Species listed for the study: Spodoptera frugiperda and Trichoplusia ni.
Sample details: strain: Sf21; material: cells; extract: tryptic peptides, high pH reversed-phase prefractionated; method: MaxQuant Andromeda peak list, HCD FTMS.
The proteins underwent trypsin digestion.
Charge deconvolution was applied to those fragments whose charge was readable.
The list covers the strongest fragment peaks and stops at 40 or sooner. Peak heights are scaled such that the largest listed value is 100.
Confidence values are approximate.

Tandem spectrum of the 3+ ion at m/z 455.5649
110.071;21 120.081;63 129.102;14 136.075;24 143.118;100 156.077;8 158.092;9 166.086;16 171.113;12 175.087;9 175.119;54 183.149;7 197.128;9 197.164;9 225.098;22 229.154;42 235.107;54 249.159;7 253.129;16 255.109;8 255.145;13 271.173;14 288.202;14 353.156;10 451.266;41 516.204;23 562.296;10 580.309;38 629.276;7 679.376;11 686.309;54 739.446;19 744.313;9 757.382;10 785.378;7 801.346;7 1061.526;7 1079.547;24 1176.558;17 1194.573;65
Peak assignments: 175.12 -> y1, 288.20 -> y2, 451.27 -> y3, 580.31 -> y4, 679.38 -> y5, 1079.55 -> y8, 1194.57 -> y9, 171.11 -> b2, 686.31 -> b6, 785.38 -> b7, 158.09 -> y1-NH3, 271.17 -> y2-NH3, 562.30 -> y4-H2O, 1176.56 -> y9-H2O, 143.12 -> a2, 757.38 -> a7, 516.20 -> internal-DRED, 136.08 -> imm. Y
Sequence: GIDREDVEYLR (confidence 99%)
Molecular formula: C58H93N17O21
Monoisotopic mass: 1363.6732 Da